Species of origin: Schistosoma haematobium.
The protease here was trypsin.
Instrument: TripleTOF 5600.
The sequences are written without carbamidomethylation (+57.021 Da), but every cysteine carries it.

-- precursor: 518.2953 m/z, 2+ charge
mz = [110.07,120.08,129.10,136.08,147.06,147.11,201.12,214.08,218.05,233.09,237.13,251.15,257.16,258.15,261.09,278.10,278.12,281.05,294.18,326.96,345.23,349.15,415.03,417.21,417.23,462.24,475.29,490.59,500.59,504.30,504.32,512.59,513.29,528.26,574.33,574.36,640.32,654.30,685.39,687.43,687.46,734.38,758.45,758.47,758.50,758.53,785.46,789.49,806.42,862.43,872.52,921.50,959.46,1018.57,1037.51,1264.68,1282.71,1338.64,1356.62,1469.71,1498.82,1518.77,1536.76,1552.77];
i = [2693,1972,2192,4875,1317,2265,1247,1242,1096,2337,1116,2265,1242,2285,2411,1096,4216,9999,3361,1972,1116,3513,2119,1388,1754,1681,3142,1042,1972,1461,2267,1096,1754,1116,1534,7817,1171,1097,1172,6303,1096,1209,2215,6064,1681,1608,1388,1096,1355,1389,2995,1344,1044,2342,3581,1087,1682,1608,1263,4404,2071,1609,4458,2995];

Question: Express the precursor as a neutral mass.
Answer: M = (m/z − 1.00728) × 2 = 1034.576 Da.

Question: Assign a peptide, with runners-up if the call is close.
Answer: YNALVSLQK
ID confidence: near certain

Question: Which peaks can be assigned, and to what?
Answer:
y_1-H2O+: 129.10
imm. Y: 136.08
y_1+: 147.11
y_2-H2O+: 257.16
y_2-NH3+: 258.15
b_2-NH3+: 261.09
b_2+: 278.12
b_3+: 349.15
b_4+: 462.24
y_4+: 475.29
y_5+: 574.36
y_6+: 687.43
y_7+: 758.47
y_8+: 872.52

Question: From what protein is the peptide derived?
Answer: V-type proton ATPase subunit H (ATP6V1H_1, A0A922IHJ8), residues 440 to 448 (not unique: other genes encoding it, 1).

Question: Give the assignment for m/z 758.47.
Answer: Identity of m/z 758.47: y_7+ - the last 7 residues (ALVSLQK), charge 1+.

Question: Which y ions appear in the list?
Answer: y1, y4, y5, y6, y7 and y8.

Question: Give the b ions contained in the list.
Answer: b2, b3 and b4.